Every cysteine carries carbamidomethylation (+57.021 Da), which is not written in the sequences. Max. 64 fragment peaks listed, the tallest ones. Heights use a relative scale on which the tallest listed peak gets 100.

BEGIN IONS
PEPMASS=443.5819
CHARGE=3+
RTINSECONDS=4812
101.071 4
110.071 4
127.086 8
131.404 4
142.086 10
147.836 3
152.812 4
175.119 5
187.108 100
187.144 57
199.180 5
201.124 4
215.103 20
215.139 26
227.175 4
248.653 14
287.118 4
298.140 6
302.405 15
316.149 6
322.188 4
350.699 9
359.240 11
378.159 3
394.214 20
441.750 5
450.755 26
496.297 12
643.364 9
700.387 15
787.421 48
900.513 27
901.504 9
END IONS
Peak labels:
* 187.108 = a2
* 187.144 = internal TL-CO
* 787.421 = y7
* 900.513 = y8
* 215.139 = internal TL
* 450.755 = y8^2+
* 394.214 = y7^2+
* 215.103 = b2
* 700.387 = y6
* 248.653 = y4^2+
* 496.297 = y4
* 359.240 = y3
* 350.699 = y6^2+
* 643.364 = y5
* 298.140 = b3-H2O
* 316.149 = b3
* 199.180 = internal LL-CO
* 441.750 = y8-H2O^2+
* 175.119 = y1
* 201.124 = internal VT
* 110.071 = immonium H
* 322.188 = y5^2+
* 227.175 = internal LL
Suggested sequence: DVTLLSGFHALR
ID confidence: 0.99
Mods: none
Molecular formula: C60H97N17O17
Monoisotopic mass: 1327.7248 Da
Mass error: -0.7 ppm
Order not fixed by the main ion series: D1-V2, A10-L11

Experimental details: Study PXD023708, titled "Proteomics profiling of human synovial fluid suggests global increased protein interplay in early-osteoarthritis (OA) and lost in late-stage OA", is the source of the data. Species: Homo sapiens. Hyaluronidase treatment, MARS Hu7 depletion, reduction/alkylation, ethanol precipitation, trypsin digestion, 30 kDa filter and C18 cleanup, iRT spike-in; EASY-nLC 1000 nano C18 125 min gradient on Q Exactive HF-X, DIA and DDA. Conditions of this sample: material: synovial fluid; clinical group: knee osteoarthritis. The peptides come from proteins digested with trypsin. Fragment spectra were generated by HCD and measured on Q Exactive HF-X.